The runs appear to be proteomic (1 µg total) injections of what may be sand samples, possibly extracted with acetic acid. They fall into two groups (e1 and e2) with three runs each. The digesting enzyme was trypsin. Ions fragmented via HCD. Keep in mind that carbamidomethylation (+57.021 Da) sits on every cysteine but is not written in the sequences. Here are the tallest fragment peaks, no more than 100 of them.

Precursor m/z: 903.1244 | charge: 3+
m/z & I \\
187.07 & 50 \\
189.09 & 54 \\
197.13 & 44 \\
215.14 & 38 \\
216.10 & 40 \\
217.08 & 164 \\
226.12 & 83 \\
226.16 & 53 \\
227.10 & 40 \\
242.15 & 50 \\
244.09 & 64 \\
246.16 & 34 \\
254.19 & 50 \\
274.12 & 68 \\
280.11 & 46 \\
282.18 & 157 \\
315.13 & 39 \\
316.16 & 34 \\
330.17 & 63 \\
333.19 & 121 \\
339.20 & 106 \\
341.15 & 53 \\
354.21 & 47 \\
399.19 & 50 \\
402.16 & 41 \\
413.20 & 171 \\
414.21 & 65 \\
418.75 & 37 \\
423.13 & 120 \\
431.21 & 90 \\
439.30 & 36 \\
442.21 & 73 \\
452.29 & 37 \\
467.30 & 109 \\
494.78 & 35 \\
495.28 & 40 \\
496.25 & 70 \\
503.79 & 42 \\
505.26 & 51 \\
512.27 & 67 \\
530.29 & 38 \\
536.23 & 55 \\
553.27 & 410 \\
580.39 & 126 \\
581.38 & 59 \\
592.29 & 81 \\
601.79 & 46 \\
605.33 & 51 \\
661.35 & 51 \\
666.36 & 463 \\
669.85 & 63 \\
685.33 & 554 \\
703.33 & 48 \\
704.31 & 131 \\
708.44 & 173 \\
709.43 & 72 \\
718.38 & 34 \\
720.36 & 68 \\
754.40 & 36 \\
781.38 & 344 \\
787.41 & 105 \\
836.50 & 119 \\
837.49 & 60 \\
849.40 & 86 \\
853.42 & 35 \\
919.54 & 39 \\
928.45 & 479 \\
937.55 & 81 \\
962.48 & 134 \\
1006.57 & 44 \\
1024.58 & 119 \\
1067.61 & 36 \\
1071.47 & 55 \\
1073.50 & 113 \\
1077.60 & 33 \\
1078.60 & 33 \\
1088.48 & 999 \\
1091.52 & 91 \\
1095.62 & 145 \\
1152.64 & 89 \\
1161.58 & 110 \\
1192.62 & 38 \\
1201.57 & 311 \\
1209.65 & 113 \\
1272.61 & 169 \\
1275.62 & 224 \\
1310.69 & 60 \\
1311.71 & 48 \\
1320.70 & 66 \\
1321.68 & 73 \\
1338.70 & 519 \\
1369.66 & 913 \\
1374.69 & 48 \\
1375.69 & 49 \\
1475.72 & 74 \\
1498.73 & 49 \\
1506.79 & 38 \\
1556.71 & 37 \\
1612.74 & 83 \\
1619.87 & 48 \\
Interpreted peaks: y9 1088.48, y12 1369.66, y12²⁺ 685.33, b13 1338.70, y8 928.45, y6 666.36, y5 553.27, y7 781.38, y10 1201.57, b6 708.44, y11 1272.61, b5-NH3²⁺ 282.18, b10 1095.62, internal PAICFD 704.31, b5 580.39, y3 333.19, internal CFD 423.13, b9 1024.58, b7 836.50, b12 1209.65, b4 467.30, internal PQI 339.20, b11 1152.64, internal PQ 226.12, y15 1612.74, b8 937.55, b13-NH3 1321.68, internal PAIC 442.21, y4 496.25, internal IC 274.12, b13-H2O 1320.70, internal GGE 244.09, b13²⁺ 669.85, y9-NH3 1071.47, y9-NH3²⁺ 536.23, internal TS 189.09, b2 226.16, internal GGEP 341.15, b12²⁺ 605.33, b13-NH3²⁺ 661.35, internal GE 187.07, internal QI 242.15, b16 1619.87, b3 354.21, b9-H2O 1006.57, b9-H2O²⁺ 503.79, internal SAG 216.10, internal EP 227.10, b8-H2O 919.54, internal AGGE 315.13, b12-NH3 1192.62, b15 1506.79, internal PQIL 452.29, b7²⁺ 418.75, a4 439.30, y2 246.16, b14²⁺ 718.38, y3-NH3 316.16, b10-NH3 1078.60, b10-H2O 1077.60
Proposed peptide: KPQILQQTSAGGEPAICFDIGYSAR
Probability correct: 0.99
Modifications: only the fixed ones
Formula: C118H187N33O38S
Matched intensity: 75%
Backbone bonds with an ion: 22 of 24
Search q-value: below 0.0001
Order taken from the database: K1-P2, A24-R25
Looks chimeric with: SEITVNAQLEQSTEQK (2+), giving b2 217.08, b3 330.17, b4 431.21, y4 505.26, y5 592.29, y6 720.36, y7 849.40, y8 962.48, y10 1161.58, y11 1275.62, y12 1374.69